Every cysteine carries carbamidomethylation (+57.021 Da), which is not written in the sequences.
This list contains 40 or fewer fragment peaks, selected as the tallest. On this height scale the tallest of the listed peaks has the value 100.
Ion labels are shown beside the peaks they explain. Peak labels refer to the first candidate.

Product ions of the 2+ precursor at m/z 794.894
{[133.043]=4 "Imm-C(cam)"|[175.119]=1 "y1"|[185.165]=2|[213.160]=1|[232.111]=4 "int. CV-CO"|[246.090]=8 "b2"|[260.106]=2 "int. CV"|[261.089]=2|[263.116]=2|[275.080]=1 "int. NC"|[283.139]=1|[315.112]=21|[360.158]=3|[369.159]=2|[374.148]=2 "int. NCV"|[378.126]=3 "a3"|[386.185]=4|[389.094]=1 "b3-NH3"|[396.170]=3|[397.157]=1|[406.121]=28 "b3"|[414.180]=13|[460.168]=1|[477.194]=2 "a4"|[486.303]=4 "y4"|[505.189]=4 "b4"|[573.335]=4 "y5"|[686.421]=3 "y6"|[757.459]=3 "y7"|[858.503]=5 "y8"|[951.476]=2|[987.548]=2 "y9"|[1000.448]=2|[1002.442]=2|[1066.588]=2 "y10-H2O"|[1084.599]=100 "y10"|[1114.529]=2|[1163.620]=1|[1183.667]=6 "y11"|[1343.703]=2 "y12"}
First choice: MNCVPETALSPITR (very high)
Chemical formula: C66H113N19O22S2
Intensity explained: 75%
Residues whose order the peaks leave open: M1-N2, P11-T13

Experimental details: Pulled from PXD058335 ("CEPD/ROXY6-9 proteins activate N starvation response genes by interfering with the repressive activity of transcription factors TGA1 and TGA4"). Sampled organism(s): Arabidopsis thaliana. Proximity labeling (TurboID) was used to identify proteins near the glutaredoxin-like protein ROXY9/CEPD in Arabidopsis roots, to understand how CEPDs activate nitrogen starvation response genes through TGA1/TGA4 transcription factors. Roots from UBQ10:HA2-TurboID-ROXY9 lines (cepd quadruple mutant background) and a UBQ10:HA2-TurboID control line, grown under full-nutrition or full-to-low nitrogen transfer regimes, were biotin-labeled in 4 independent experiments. Experimental condition: strain: Col-0; material: root; treatment: biotin 150 µM, 1 h; extract: streptavidin pull-down of biotinylated proteins. The peptides result from digestion with trypsin. Mass spectrometer used: Q Exactive HF. The peak lists were processed by MaxQuant, which moves fragments of known charge to their 1+ m/z.